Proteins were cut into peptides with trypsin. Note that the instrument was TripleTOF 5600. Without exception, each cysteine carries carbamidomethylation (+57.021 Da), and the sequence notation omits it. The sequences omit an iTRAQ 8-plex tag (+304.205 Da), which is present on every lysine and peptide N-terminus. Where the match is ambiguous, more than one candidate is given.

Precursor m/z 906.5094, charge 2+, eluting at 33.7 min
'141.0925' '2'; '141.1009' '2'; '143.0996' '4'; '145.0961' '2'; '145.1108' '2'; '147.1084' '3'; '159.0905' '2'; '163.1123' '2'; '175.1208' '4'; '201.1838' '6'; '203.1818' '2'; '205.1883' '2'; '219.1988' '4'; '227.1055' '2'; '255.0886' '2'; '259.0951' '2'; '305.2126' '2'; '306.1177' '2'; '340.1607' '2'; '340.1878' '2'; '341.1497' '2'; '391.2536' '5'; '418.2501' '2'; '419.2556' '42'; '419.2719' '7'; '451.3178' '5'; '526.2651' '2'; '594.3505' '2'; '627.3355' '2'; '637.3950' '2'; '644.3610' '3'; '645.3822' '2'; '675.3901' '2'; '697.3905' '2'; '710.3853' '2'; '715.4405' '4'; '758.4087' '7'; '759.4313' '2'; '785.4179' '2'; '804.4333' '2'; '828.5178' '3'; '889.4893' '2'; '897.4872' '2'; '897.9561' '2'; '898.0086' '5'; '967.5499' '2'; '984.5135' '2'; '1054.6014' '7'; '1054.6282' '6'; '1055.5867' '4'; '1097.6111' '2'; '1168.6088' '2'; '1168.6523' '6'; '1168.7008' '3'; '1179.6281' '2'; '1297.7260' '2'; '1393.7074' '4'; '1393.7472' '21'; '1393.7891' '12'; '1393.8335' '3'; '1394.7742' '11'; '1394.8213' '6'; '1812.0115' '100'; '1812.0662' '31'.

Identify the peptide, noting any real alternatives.
NPQNPELWLAAVR
Estimated confidence: 99%
Lower-ranked matches: none close

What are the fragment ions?
- y1, 175.1208
- y7, 828.5178
- y9, 1054.6014
- y10, 1168.6523
- y12, 1393.7472
- y12^2+, 697.3905
- b1, 419.2556
- b3, 644.3610
- b4, 758.4087
- b6, 984.5135
- b7, 1097.6111
- b3-NH3, 627.3355
- a1, 391.2536
- parent-H2O^2+, 897.4872
- parent-NH3^2+, 898.0086
- parent, 1812.0115
- int. PQN, 340.1607
- int. PEL, 340.1878
- int. NPE, 341.1497
- int. PELW, 526.2651
- int. PELWLA, 710.3853
- imm. W, 159.0905
- tag ion, 305.2126

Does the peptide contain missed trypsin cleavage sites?
The peptide contains none.

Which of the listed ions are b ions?
b1, b3, b4, b6 and b7.

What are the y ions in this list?
y1, y7, y9, y10 and y12.

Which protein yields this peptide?
Ubiquitin-like domain-containing protein (Ahy_A03g011105, A0A445DPL4), residues 861 to 873 (other genes whose proteins hold it: 1).